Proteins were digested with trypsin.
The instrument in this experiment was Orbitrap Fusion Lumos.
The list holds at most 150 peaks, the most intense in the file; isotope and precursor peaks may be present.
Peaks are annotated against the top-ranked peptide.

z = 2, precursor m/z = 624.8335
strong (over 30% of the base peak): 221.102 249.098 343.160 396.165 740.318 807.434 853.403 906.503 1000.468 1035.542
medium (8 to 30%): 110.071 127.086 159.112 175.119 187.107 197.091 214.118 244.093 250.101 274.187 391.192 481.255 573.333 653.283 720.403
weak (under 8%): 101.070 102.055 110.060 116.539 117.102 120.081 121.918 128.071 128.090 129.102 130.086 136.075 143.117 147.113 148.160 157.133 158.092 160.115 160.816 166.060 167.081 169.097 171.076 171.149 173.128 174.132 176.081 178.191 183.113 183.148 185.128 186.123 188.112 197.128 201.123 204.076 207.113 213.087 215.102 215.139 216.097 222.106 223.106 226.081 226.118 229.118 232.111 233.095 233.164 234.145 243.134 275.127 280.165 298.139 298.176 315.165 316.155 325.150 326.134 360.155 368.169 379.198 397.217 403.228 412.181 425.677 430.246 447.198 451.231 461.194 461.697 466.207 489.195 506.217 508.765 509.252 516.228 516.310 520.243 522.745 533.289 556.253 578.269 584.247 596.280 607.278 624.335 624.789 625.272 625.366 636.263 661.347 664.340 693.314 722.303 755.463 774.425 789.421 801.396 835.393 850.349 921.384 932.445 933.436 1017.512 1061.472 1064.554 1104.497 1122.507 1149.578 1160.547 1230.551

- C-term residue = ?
  That is arginine (R).

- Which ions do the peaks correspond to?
  102.06 E immonium | 120.08 F immonium | 158.09 y1-NH3 | 175.12 y1 | 186.12 a2 | 197.09 b2-NH3 | 214.12 b2 | 274.19 y2 | 315.17 a3 | 325.15 b3-H2O | 326.13 b3-NH3 | 343.16 b3 | 403.23 y3 | 516.31 y4 | 573.33 y5 | 720.40 y6 | 789.42 y7-H2O | 807.43 y7 | 906.50 y8 | 1035.54 y9 | 1149.58 y10

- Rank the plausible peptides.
  VNEVSFGIEVR
ID confidence: confident
Other contenders: none found

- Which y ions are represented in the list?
  y1, y2, y3, y4, y5, y6, y7, y8, y9 and y10.